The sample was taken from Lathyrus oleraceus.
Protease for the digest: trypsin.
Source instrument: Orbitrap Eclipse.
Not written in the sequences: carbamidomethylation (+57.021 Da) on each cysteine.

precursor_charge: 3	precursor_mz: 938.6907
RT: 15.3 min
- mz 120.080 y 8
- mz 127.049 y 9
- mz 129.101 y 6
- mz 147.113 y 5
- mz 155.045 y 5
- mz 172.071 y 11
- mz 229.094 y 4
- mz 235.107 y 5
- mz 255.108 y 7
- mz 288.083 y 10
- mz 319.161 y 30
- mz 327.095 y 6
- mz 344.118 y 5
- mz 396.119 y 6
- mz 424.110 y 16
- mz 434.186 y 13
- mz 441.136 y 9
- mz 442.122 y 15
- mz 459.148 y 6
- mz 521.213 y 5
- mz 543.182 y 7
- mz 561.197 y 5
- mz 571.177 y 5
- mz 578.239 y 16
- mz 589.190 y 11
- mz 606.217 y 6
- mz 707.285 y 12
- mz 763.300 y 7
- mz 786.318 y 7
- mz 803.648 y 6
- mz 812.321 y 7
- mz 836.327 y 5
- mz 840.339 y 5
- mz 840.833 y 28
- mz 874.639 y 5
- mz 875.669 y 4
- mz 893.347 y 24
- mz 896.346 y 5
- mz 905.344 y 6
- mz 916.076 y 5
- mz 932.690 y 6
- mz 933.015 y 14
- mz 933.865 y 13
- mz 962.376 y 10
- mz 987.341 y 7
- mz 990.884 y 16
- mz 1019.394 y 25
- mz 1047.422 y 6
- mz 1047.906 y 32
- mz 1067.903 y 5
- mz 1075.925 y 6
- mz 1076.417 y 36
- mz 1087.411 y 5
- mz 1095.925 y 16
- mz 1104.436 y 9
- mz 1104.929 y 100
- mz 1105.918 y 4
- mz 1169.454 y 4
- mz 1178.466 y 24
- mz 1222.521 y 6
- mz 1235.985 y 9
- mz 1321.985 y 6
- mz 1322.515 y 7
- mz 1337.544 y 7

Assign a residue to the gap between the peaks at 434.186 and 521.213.
It works out to 87.027, which fits serine (S) (residue mass 87.032).

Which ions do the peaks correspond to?
1104.929: y26^2; 1076.417: y25^2; 1047.906: y24^2; 319.161: y3; 840.833: y18^2; 1019.394: y23^2; 893.347: y9; 1178.466: y27^2; 1095.925: y26-18^2; 990.884: y22^2; 578.239: y6; 442.122: b5-17; 933.015: p-17^3; 933.865: y20^2; 434.186: y4; 707.285: y7; 589.190: b6-17; 172.071: b2; 962.376: y21^2; 288.083: internal GDD; 441.136: b5-18; 1235.985: y28^2; 120.080: Imm-F; 1337.544: y13; 812.321: y17^2; 987.341: b13-18; 459.148: b5; 1222.521: y12; 932.690: p-18^3; 606.217: b6; 129.101: y1-18; 905.344: y19^2; 1321.985: y30^2; 327.095: b4-17; 1067.903: y25-17^2; 344.118: b4; 896.346: y19-18^2; 155.045: b2-17; 521.213: y5; 147.113: y1; 836.327: y8; 1169.454: y27-18^2; 229.094: b3

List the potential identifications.
GNGDDFGGGGGGGEGGGGDDSNKGEEGSN[Deamidated]GDK
Match confidence: 0.99

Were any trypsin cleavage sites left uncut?
1 (after K23).